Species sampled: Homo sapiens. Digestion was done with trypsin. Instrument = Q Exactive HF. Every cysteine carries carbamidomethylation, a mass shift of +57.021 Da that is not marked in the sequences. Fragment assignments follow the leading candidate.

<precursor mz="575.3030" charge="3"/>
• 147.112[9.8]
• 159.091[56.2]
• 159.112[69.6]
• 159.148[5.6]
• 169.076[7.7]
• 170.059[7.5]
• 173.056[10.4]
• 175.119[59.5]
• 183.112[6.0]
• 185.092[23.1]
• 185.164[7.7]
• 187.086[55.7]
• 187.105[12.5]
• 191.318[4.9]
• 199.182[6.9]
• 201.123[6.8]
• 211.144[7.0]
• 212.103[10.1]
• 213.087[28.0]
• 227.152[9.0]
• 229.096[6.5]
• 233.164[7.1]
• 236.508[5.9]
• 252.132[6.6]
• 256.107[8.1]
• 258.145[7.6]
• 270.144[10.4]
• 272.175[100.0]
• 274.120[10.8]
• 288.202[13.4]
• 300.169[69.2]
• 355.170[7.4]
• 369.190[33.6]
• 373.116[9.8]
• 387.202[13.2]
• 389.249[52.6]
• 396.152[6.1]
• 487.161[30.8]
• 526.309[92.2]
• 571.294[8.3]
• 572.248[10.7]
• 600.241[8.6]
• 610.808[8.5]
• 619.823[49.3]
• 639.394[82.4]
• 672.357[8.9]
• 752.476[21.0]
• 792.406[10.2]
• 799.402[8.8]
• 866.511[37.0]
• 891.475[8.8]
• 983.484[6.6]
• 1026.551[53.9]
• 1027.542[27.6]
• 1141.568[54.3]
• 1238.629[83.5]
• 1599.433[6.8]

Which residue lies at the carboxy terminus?
Arginine, written R.

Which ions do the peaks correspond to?
175.12 [y1], 288.20 [y2], 389.25 [y3], 526.31 [y4], 639.39 [y5], 752.48 [y6], 866.51 [y7], 1026.55 [y8], 1141.57 [y9], 571.29 [y9²⁺], 1238.63 [y10], 619.82 [y10²⁺], 300.17 [b2], 387.20 [b3], 610.81 [y10-H2O²⁺], 369.19 [b3-H2O], 272.18 [a2], 159.11 [int. SV-CO], 185.09 [int. PD-CO], 187.11 [int. SV], 213.09 [int. PD], 256.11 [int. WS-H2O], 274.12 [int. WS], 373.12 [int. PDC], 487.16 [int. PDCN], 600.24 [int. PDCNL], 159.09 [immonium W]

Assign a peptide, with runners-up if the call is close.
LWSVPDCNLLHTLR, 0.99

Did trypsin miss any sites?
Missed sites: 0.